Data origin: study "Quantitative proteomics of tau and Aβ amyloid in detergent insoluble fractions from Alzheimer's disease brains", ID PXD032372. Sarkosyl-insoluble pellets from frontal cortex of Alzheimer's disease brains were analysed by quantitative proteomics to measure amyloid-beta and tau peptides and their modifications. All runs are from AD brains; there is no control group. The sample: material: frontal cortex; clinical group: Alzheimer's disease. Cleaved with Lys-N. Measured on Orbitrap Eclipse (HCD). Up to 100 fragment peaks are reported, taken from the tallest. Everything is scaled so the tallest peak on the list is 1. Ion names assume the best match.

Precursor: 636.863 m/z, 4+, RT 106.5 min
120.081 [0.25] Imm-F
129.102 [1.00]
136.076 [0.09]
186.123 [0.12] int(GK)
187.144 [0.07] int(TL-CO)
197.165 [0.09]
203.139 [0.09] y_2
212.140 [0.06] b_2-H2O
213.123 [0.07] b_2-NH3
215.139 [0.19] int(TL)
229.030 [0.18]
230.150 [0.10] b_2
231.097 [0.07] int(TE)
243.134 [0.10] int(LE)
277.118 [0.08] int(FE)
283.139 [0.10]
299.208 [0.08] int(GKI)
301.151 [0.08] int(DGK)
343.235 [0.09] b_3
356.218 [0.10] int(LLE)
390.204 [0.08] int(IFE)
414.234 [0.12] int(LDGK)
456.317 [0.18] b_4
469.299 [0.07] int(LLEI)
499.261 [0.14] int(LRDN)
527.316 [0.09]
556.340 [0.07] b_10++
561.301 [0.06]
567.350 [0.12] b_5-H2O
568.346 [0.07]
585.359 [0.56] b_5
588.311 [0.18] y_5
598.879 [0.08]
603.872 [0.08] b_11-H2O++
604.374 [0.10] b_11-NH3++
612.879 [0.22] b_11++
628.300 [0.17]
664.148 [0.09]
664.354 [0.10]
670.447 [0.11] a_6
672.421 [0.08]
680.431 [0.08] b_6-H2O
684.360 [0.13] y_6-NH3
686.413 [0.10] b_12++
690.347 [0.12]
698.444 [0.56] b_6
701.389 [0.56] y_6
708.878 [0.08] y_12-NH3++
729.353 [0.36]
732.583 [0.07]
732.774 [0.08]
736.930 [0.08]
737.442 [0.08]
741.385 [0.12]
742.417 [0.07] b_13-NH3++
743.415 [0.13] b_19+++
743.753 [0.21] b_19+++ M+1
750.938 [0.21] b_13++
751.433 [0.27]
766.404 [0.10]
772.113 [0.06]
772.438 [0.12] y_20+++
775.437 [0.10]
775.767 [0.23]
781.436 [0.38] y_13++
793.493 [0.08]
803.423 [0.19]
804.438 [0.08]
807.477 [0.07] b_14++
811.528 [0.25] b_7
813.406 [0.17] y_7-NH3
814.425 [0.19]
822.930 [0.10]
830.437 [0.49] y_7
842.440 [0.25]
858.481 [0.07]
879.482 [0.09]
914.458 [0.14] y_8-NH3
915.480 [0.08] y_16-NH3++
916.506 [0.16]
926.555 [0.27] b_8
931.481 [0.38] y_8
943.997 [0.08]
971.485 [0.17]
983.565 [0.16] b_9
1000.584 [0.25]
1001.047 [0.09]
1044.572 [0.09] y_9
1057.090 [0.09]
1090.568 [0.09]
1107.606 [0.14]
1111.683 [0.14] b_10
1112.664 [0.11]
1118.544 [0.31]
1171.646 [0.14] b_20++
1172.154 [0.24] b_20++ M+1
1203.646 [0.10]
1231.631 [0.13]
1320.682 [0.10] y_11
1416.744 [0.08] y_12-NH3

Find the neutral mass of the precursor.
Evaluating 4 × (m/z − 1.00728) gives 2543.423 Da.

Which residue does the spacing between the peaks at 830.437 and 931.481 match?
The difference is 101.044, which corresponds to threonine (T), residue mass 101.048.

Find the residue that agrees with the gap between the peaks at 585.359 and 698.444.
With a residue mass of 113.084, leucine or isoleucine (L/I) matches the gap of 113.085.

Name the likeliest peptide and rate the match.
  KTLLEILDGKIFELTELRDNLA | very strong, 99%

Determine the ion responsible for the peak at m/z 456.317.
That's b_4 at m/z 456.317, in other words the first 4 residues (KTLL), charge 1+.